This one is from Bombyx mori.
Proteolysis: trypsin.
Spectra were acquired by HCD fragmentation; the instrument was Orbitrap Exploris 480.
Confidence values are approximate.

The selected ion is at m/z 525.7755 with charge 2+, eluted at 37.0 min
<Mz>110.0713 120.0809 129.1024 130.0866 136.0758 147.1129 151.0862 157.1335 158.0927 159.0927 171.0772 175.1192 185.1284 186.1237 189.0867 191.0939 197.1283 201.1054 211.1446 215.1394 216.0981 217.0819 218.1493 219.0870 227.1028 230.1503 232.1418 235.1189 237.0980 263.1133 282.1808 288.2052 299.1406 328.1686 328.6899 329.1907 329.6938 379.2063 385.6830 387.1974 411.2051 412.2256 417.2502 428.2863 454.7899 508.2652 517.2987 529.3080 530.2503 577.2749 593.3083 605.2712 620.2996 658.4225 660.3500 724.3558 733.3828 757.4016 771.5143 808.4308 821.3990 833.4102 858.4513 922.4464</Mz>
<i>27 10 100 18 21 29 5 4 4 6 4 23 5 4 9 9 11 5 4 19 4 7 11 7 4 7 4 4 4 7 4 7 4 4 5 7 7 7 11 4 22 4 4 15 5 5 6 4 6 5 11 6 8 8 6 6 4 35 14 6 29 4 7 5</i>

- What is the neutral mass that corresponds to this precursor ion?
  Result 1049.536 Da; calc: (m/z − 1.00728) × 2.

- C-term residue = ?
  It is arginine (R).

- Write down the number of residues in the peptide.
  Its length is 9 residues.

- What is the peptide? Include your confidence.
  KTPMAM(+15.99)LSR
Assignment confidence: 95%
Runners-up: none in contention

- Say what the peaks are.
  158.0927: y1-NH3+; 175.1192: y1+; 230.1503: b2+; 379.2063: y7-CH4SO++; 411.2051: y7++; 529.3080: y5-CH4SO+; 593.3083: y5+; 660.3500: y6-CH4SO+; 724.3558: y6+; 757.4016: y7-CH4SO+; 821.3990: y7+; 858.4513: y8-CH4SO+; 922.4464: y8+

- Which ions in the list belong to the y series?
  y1, y5, y6, y7 and y8.

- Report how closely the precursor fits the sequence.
  The theoretical m/z is 525.7754, which gives an error of +0.3 ppm.

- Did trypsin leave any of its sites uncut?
  1, after K1.

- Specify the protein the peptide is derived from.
  Gephyrin (BmGphn, A0A2Z6BY24), residues 107 to 115.